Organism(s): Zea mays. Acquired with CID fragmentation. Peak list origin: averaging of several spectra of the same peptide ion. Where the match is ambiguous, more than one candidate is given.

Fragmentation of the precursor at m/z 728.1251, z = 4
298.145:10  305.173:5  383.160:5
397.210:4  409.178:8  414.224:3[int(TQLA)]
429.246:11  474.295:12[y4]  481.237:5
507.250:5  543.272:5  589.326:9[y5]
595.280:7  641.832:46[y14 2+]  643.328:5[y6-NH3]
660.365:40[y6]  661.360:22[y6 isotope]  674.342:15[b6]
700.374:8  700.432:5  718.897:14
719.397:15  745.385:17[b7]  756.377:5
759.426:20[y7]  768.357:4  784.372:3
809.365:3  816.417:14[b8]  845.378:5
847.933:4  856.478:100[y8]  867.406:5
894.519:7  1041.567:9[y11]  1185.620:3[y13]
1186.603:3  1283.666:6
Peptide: MTVTQLAAAGSAGGPSVGAPGSGGAPVADVSLR (0.90)
PTMs: none; Elemental formula: C122H205N37O43S; Calculated monoisotopic mass: 2908.4713 Da; Share of listed intensity explained: 67%; Bond coverage: 11 of 32; Order taken from the database: M1-L6, A9-A19, G21-S22, G23-A25, V30-R33